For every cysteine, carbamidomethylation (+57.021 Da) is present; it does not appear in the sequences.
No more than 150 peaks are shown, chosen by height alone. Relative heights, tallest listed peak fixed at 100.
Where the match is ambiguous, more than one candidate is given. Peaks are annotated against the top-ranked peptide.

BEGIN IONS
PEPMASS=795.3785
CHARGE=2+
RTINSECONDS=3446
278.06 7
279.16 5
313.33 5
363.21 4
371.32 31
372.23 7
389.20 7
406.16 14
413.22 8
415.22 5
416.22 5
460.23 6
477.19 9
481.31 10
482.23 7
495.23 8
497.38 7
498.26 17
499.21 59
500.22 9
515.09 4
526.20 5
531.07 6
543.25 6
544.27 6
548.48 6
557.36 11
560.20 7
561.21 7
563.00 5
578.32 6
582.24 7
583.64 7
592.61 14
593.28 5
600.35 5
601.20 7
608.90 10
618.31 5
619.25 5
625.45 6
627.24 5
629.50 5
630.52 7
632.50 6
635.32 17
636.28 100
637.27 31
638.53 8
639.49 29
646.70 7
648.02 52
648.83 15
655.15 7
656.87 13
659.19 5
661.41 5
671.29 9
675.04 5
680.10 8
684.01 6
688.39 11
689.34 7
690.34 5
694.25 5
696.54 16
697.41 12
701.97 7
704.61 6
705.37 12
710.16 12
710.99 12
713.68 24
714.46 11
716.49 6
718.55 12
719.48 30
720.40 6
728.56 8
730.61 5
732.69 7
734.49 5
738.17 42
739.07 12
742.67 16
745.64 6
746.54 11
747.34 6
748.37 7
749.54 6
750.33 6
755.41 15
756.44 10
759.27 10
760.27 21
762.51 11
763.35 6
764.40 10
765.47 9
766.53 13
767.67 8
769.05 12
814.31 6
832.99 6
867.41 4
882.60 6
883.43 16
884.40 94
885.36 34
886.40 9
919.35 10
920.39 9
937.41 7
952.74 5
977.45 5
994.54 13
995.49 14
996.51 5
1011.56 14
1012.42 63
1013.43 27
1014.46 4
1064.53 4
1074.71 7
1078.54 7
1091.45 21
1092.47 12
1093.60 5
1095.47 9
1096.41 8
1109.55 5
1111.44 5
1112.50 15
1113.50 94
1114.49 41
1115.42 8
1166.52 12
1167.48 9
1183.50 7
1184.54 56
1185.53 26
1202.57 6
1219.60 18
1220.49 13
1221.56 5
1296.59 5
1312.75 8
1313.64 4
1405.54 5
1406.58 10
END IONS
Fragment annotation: 636.28: y4 | 1113.50: y8 | 884.40: y6 | 1012.42: y7 | 499.21: y3 | 1184.54: y9 | 1114.49: y8 M+1 | 885.36: y6 M+1 | 637.27: y4 M+1 | 371.32: y2 | 1013.43: y7 M+1 | 1185.53: y9 M+1 | 1091.45: b9 | 1219.60: b10 | 406.16: b3 | 656.87: y10++ | 1220.49: b10 M+1 | 1092.47: b9 M+1 | 1166.52: y9-H2O | 557.36: y8++ | 481.31: y3-H2O | 477.19: b4 | 500.22: y3 M+1 | 1095.47: y8-H2O | 278.06: b2 | 561.21: b5-NH3 | 389.20: b3-NH3 | 937.41: b8-NH3 | 560.20: b5-H2O | 372.23: y2 M+1 | 460.23: b4-NH3 | 1202.57: b10-NH3 | 578.32: b5 | 619.25: y4-NH3 | 1405.54: b11 | 618.31: y4-H2O | 867.41: y6-NH3
Putative peptide: YNQATQTFHQWR[+10.0083]
Confidence: secure, 99%
Modifications: a heavy SILAC label on R12
Chemical formula: C65[13C]6H98N18[15N]4O20
Calculated monoisotopic mass: 1588.7410 Da
Bonds covered: 9 of 11
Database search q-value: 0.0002
Protein: Protein enabled homolog (ENAH, Q8N8S7)
Location: 70-81
Protein's organism: Homo sapiens
Order not fixed by the main ion series: Y1-N2, T7-F8

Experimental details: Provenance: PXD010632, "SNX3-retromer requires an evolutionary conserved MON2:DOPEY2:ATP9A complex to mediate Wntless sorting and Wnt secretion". Organism: Homo sapiens. Recorded for this sample: strain: RPE-1; material: cell lysate; extract: GFP nanotrap immunoprecipitation; silac channels: GFP (light), GFP-SNX3 (medium), GFP-SNX12 (heavy). Digestion enzyme: trypsin. Precursors were fragmented using CID; instrument: LTQ Orbitrap Velos. Fragment m/z values are accurate only to about 0.5.